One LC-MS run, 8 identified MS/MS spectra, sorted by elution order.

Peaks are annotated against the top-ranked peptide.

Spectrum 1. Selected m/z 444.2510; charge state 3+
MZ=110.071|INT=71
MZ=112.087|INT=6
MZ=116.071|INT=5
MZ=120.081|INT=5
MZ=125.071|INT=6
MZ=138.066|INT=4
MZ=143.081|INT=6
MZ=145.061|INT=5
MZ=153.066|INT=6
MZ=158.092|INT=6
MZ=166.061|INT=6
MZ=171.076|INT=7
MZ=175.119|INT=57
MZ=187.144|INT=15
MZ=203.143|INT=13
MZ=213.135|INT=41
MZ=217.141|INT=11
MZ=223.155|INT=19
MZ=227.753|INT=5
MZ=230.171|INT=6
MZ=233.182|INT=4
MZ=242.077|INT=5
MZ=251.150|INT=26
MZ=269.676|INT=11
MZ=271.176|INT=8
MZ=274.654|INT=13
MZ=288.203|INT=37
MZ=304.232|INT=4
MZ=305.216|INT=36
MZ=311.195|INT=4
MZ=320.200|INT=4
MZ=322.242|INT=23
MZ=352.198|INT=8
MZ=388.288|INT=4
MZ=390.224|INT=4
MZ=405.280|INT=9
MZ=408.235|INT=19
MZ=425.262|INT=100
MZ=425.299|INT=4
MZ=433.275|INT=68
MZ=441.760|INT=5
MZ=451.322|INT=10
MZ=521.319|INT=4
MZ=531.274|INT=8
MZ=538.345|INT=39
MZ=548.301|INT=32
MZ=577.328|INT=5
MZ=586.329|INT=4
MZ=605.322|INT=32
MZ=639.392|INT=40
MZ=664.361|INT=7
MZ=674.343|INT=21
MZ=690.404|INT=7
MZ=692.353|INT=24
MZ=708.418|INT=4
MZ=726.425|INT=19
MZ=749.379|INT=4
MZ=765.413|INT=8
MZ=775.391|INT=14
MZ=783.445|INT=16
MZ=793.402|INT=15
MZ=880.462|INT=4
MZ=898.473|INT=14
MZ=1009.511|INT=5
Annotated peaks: y1 +R 175.12, y2 +I 288.20, y3 +H 425.26, y3^2 213.14, y4 +I 538.35, y4^2 269.68, y5 +T 639.39, y5^2 320.20, y6 +S 726.43, y7 +G 783.45, y8 +D 898.47, b1 +(tmtpro)-Q 433.28, b2 +D 548.30, b3 +G 605.32, b4 +S 692.35, b5 +T 793.40, y1-17 158.09, y2-17 271.18, y3-17 408.24, y4-17 521.32, y5-18^2 311.20, y6-18 708.42, y8-18 880.46, b2-17 531.27, b4-18 674.34, b5-18 775.39, a1 405.28, a3 577.33, a4 664.36, internal-GS 145.06, internal-IH-28 223.16, internal-IH 251.15, internal-TIH 352.20, H immonium 110.07, R-17 immonium 112.09, tag ion 305.22
What it could be: {"(tmtpro)-QDGSTIHIR": "99%"}

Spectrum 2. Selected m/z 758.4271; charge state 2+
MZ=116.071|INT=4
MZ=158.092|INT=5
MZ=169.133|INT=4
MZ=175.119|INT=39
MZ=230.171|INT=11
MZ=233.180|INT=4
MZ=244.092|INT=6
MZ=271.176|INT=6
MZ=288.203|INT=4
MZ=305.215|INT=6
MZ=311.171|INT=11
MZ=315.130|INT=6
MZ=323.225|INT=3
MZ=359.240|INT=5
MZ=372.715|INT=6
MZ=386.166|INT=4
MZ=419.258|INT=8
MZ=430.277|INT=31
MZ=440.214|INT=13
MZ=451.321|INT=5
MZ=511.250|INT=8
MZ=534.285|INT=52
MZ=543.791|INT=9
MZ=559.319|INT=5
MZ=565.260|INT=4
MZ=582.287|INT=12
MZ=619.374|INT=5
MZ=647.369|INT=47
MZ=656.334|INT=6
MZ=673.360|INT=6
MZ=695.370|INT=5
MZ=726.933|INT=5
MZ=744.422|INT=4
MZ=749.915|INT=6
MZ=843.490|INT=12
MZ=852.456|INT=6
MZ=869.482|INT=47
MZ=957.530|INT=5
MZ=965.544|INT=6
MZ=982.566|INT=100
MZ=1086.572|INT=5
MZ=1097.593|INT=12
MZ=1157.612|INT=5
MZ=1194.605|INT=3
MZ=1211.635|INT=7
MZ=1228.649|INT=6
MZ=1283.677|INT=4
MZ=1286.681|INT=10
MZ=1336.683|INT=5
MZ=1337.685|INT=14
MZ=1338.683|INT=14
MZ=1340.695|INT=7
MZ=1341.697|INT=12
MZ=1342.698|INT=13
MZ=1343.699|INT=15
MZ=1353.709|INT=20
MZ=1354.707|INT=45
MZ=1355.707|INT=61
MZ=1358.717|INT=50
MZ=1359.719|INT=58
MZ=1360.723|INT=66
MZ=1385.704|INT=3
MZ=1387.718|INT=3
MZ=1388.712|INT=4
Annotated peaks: y1 +R 175.12, y2 +I 288.20, y3 +A 359.24, y4 +A 430.28, y5 +E 559.32, y6 +N 673.36, y8 +PV 869.48, y9 +L 982.57, y10 +D 1097.59, b1 +(tmtpro)-N 419.26, b2 +D 534.29, b3 +L 647.37, b4 +P 744.42, b5 +V 843.49, b6 +N 957.53, b7 +E 1086.57, b8 +A 1157.61, b9 +A 1228.65, y1-17 158.09, y2-17 271.18, y6-17 656.33, y8-17 852.46, y9-17 965.54, a3 619.37, precursor-17^2 749.92, internal-NE 244.09, internal-PVN 311.17, internal-NEA 315.13, internal-NEAA 386.17, internal-PVNE 440.21, internal-PVNEA 511.25, internal-PVNEAA 582.29, tag ion 305.22
What it could be: {"(tmtpro)-NDLPVNEAAIR": "99%"}

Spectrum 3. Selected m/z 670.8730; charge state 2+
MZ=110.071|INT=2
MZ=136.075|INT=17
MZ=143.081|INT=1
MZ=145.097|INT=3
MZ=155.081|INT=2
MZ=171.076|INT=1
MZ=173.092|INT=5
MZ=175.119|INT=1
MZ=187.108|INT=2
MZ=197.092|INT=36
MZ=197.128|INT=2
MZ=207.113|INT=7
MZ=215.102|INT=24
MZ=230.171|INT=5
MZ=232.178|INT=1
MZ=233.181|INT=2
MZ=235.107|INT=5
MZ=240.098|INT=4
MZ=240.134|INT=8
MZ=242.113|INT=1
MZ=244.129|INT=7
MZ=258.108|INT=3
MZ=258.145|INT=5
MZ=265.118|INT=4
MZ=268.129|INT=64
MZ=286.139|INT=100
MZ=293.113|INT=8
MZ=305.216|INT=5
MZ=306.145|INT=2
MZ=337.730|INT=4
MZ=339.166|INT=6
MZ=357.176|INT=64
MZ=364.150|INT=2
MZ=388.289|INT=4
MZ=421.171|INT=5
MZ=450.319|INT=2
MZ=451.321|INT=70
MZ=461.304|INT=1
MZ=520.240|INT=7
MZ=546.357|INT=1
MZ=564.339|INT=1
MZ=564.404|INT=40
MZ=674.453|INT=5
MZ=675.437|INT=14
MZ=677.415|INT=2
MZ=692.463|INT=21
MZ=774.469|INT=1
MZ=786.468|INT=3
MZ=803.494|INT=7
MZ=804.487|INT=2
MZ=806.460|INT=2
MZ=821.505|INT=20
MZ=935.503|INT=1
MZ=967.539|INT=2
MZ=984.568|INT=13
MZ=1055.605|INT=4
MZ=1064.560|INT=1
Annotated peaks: y1 +K(tmtpro) 451.32, y2 +L 564.40, y3 +Q 692.46, y4 +E 821.51, y5 +Y 984.57, y6 +A 1055.61, b2 +(ac)-AT 215.10, b3 +A 286.14, b4 +A 357.18, b5 +Y 520.24, y3-18 674.45, y3-17 675.44, y4-18 803.49, y5-17 967.54, b2-18 197.09, b3-18 268.13, b4-18 339.17, a2 187.11, a3 258.15, internal-AA 143.08, internal-TA-28 145.10, internal-TA-18 155.08, internal-TA 173.09, internal-AY-28 207.11, internal-AY 235.11, internal-EQ-18 240.10, internal-TAA 244.13, internal-EQ 258.11, internal-YE-28 265.12, internal-YE 293.11, internal-AAY 306.15, internal-AYE 364.15, internal-YEQ 421.17, Y immonium 136.08, tag ion 305.22
What it could be: {"(ac)-ATAAYEQLK(tmtpro)": "99%"}

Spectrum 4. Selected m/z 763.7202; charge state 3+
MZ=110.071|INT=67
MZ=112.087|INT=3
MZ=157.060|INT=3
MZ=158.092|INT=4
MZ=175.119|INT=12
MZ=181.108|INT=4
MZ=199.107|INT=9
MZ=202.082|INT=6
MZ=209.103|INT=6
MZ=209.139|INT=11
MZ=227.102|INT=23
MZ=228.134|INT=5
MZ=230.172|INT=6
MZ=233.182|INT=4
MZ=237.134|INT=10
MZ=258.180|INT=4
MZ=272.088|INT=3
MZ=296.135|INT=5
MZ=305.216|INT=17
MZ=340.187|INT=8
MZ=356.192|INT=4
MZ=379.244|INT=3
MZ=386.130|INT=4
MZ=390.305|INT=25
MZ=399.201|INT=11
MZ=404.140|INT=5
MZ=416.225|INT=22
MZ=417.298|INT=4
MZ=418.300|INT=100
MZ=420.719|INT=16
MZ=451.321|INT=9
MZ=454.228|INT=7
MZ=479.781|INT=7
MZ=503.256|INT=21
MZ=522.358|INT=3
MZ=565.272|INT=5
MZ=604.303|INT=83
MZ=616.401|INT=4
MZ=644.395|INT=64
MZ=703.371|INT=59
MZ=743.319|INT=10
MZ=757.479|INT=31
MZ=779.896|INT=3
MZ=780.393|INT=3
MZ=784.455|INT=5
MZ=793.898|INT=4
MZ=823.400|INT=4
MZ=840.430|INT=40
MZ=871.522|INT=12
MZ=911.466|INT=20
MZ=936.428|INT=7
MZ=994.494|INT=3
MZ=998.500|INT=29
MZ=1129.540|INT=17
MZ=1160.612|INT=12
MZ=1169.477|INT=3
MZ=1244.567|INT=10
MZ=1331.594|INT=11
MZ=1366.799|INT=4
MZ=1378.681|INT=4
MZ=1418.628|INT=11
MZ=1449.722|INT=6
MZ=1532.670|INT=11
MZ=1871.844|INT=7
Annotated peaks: y1 +R 175.12, y4 +PSG 416.23, y5 +S 503.26, y6 +T 604.30, y7 +V 703.37, y8 +H 840.43, y8^2 420.72, y9 +A 911.47, y10 +S 998.50, y11 +M 1129.54, y11^2 565.27, y12 +D 1244.57, y13 +S 1331.59, y14 +S 1418.63, y15 +N 1532.67, y18 +PEI 1871.84, y18^2 936.43, b1 +(tmtpro)-I 418.30, b3 +PE 644.40, b4 +I 757.48, b5 +N 871.52, b8 +SSD 1160.61, b10 +MS 1378.68, b11 +A 1449.72, b12^2 +H 793.90, y1-17 158.09, y4-17 399.20, y8-17 823.40, a1 390.31, a3 616.40, internal-AH-28 181.11, internal-PE-28 199.11, internal-NS 202.08, internal-AH 209.10, internal-HV-28 209.14, internal-PE 227.10, internal-IN 228.13, internal-HV 237.13, internal-SAH 296.14, internal-PEI 340.19, internal-NSSD 404.14, internal-PEIN 454.23, H immonium 110.07, R-17 immonium 112.09, tag ion 305.22
What it could be: {"(tmtpro)-IPEINSSDMSAHVTSPSGR": "99%"}

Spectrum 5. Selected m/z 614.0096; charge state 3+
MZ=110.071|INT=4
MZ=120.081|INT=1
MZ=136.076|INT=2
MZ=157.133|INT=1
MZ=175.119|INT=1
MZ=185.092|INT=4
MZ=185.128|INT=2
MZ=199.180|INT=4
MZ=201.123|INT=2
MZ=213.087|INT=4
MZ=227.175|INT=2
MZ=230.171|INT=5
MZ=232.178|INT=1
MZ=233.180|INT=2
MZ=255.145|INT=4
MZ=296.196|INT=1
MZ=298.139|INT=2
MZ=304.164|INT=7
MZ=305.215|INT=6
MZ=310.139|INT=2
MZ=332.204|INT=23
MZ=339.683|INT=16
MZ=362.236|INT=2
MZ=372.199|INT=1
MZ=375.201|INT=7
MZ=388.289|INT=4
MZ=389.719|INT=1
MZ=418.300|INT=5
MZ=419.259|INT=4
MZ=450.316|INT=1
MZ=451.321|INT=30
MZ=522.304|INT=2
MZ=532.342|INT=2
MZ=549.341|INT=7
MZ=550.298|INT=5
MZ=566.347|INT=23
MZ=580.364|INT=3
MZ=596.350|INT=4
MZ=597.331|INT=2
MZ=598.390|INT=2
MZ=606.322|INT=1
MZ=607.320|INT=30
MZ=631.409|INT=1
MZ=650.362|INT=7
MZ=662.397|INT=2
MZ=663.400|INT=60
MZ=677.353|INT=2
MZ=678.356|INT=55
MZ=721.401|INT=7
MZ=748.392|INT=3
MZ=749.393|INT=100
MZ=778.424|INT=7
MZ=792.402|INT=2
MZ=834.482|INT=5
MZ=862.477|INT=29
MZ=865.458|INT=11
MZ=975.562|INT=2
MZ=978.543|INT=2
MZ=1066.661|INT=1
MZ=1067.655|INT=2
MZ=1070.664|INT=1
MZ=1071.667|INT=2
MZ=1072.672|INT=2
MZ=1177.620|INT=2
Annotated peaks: y1 +K(tmtpro) 451.32, y2 +D 566.35, y3 +P 663.40, y3^2 332.20, y4 +D 778.42, y4^2 389.72, y5 +S 865.46, y6 +L 978.54, b1 +(tmtpro)-G 362.24, b2 +G 419.26, b3 +M 550.30, b4 +G 607.32, b5 +A 678.36, b6 +A 749.39, b7 +L 862.48, b8 +L 975.56, b10 +SD 1177.62, a3 522.30, a5 650.36, a6 721.40, a7 834.48, internal-AL-28 157.13, internal-DP-28 185.09, internal-AL 185.13, internal-LL-28 199.18, internal-LS 201.12, internal-DP 213.09, internal-LL 227.18, tag ion 305.22
What it could be: {"(tmtpro)-GGMGAALLSDPDK(tmtpro)": "99%"}

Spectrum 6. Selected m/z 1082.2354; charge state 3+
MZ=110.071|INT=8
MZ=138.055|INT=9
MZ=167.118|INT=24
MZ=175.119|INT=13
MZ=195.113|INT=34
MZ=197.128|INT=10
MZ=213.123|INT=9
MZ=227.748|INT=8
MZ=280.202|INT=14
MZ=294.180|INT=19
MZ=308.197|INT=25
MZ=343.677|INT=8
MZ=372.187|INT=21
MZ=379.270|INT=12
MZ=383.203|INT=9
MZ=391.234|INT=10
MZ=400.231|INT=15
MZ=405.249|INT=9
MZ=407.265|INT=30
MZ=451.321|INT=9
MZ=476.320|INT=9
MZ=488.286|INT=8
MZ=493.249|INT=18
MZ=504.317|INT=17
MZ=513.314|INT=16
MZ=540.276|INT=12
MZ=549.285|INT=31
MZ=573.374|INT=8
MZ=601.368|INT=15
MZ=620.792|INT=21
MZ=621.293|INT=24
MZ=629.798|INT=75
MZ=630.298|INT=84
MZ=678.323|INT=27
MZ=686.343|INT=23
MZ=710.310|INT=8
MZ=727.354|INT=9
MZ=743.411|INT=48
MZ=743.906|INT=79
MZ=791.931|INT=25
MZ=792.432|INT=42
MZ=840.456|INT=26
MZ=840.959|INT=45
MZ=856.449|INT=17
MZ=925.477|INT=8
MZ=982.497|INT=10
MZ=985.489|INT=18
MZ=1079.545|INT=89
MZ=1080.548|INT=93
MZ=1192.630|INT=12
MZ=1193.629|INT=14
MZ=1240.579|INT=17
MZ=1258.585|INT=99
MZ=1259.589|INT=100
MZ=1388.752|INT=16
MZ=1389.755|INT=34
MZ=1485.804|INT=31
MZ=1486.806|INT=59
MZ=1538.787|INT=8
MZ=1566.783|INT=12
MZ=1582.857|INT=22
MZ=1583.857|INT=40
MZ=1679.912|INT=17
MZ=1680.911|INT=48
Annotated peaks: y1 +R 175.12, y4 +PGA 400.23, y5 +L 513.31, y9 925.48, y10 +G 982.50, y11 +P 1079.55, y11^2 540.28, y12 +L 1192.63, y14 +PV 1388.75, y15 +P 1485.80, y15^2 743.41, y16 +P 1582.86, y16^2 791.93, y17 +P 1679.91, y17^2 840.46, b2 +(tmtpro)-ED 549.29, b3 +H 686.34, b3^2 343.68, b4^2 +G 372.19, b5 +L 856.45, b6 +E 985.49, b6^2 493.25, b9 +TGD 1258.59, b9^2 629.80, b10^2 +P 678.32, y4-17 383.20, b9-18 1240.58, b9-18^2 620.79, internal-PP-28 167.12, internal-PP 195.11, internal-PV 197.13, internal-PPV 294.18, internal-PPL 308.20, internal-PPPV 391.23, internal-PPLP 405.25, internal-PPVL 407.27, internal-PPPPV 488.29, internal-PPPVL 504.32, internal-PPPPVL 601.37, H immonium 110.07, b9-18^2+i 621.29, b9^2+i 630.30, y15^2+i 743.91, y16^2+i 792.43, y17^2+i 840.96, y11+i 1080.55, y12+i 1193.63, b9+i 1259.59, y16+i 1583.86
What it could be: {"(tmtpro)-EDHGLETGDPPLPPPPVLPGPGEELPGAR": "99%"}

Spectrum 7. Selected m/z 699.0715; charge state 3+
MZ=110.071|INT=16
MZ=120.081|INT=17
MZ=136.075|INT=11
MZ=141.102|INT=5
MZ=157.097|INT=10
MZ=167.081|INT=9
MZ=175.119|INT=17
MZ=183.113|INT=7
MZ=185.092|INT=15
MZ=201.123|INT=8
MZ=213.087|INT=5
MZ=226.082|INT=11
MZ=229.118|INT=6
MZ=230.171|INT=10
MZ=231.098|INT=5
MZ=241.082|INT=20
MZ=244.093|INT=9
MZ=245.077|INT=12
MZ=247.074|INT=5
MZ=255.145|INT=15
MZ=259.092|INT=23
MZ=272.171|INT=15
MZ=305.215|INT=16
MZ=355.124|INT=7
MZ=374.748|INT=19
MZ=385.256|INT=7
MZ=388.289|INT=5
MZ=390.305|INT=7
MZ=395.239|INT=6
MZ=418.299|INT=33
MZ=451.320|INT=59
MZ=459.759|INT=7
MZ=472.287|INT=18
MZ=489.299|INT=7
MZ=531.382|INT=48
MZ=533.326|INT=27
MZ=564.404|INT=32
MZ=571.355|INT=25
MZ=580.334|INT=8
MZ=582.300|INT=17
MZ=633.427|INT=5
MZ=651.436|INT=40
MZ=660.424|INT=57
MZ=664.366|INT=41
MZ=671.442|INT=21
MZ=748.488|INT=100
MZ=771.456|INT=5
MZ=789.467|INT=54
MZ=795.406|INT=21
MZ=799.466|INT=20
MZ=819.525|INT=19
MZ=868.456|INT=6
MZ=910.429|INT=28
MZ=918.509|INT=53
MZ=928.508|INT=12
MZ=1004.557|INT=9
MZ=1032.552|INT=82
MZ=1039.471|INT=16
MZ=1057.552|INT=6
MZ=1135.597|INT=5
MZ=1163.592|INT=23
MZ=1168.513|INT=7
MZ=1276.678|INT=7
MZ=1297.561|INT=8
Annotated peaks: y1 +K(tmtpro) 451.32, y2 +L 564.40, y3 +S 651.44, y4 +P 748.49, y4^2 374.75, y5 +A 819.53, b1 +(tmtpro)-L 418.30, b2 +I 531.38, b3 +E 660.42, b4 +E 789.47, b5 +E 918.51, b6 +N 1032.55, b7 +M 1163.59, b8 +L 1276.68, y3-18 633.43, b4-18 771.46, a1 390.31, a6 1004.56, a7 1135.60, internal-PS-28 157.10, internal-PS-18 167.08, internal-SL-18 183.11, internal-PS 185.09, internal-SL 201.12, internal-EN-18 226.08, internal-EE-28 231.10, internal-EE-18 241.08, internal-EN 244.09, internal-EE 259.09, tag ion 305.22
What it could be: {"(tmtpro)-LIEEENMLAPSLK(tmtpro)": "99%"}

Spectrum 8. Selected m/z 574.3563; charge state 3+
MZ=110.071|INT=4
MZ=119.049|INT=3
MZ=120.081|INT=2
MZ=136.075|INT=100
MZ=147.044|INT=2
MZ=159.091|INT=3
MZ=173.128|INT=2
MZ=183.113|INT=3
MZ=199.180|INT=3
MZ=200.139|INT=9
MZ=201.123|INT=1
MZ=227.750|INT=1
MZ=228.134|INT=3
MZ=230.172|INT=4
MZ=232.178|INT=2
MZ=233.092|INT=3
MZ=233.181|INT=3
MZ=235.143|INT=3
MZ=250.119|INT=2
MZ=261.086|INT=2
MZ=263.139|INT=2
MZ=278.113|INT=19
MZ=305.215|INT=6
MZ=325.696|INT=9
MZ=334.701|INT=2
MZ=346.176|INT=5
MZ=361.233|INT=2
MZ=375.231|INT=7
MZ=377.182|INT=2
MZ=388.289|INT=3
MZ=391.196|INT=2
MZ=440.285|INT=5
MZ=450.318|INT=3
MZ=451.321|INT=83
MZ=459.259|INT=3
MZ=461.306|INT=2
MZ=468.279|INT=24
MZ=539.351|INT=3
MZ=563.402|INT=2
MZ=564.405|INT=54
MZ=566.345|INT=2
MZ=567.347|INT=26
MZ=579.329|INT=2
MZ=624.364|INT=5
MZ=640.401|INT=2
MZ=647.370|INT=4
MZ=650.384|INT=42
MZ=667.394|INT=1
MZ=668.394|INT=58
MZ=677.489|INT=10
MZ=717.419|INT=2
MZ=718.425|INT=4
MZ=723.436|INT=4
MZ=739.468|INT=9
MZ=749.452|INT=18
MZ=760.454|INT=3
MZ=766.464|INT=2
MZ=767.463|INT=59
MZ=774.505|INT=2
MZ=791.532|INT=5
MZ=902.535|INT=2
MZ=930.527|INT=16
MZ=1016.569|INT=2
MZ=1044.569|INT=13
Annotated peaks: y1 +K(tmtpro) 451.32, y2 +I 564.41, y3 +L 677.49, y4 +N 791.53, b1 +(tmtpro)-Y 468.28, b2 +V 567.35, b3 +T 668.39, b4 +V 767.46, b5 +Y 930.53, b6 +N 1044.57, y4-17 774.51, b3-18 650.38, b4-18 749.45, a1 440.29, a2 539.35, a3 640.40, a4 739.47, a5 902.54, a6 1016.57, internal-VT-28 173.13, internal-VT-18 183.11, internal-NL-28 200.14, internal-VT 201.12, internal-NL 228.13, internal-VY-28 235.14, internal-YN-28 250.12, internal-VY 263.14, internal-YN 278.11, internal-VYN 377.18, internal-YNL 391.20, Y immonium 136.08, tag ion 305.22
What it could be: {"(tmtpro)-YVTVYNLIK(tmtpro)": "99%"}

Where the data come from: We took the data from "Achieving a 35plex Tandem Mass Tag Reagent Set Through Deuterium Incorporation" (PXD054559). The analysed material came from Homo sapiens. The study extends TMTpro isobaric tagging to a 35-plex set by adding deuterium-containing reporter variants, normalising non-deuterated and deuterated channels as separate sub-plexes joined by a bridge channel. The approach was applied to compare protein expression between human cell lines and to a cysteine chemoproteomics experiment for compounds binding Pin1 cysteine-113. Sample details: material: cells. Peptides were produced with trypsin as the protease. Fragmented by HCD.